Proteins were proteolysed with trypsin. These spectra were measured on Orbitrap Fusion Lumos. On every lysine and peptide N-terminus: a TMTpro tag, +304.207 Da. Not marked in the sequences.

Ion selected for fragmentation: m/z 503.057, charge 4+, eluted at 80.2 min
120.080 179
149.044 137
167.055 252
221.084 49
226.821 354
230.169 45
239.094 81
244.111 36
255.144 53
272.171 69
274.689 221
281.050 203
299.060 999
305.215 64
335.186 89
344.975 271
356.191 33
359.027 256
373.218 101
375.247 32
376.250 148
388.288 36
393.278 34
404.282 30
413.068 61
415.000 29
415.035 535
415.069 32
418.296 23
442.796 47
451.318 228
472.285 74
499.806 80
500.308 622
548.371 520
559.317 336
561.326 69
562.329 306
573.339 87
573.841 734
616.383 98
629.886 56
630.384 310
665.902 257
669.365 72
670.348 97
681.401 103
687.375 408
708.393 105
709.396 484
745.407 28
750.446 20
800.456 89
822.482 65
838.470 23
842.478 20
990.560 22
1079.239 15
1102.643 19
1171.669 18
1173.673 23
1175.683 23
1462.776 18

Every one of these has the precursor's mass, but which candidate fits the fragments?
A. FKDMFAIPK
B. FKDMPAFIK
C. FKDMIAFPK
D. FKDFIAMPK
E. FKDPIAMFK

D, namely FKDFIAMPK.

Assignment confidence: 99%
Ions assigned: 573.841 -> b4^2+; 500.308 -> b3^2+; 548.371 -> y2; 630.384 -> b5^2+; 665.902 -> b6^2+; 451.318 -> y1; 274.689 -> y2^2+; 120.080 -> imm(F); 305.215 -> intact tag; 442.796 -> b2^2+; 750.446 -> y4
Likely co-fragmented peptide: AWFIQSVTPR (3+), giving 272.171 -> y2; 373.218 -> y3; 472.285 -> y4; 559.317 -> y5; 562.329 -> b2; 687.375 -> y6; 709.396 -> b3; 800.456 -> y7; 822.482 -> b4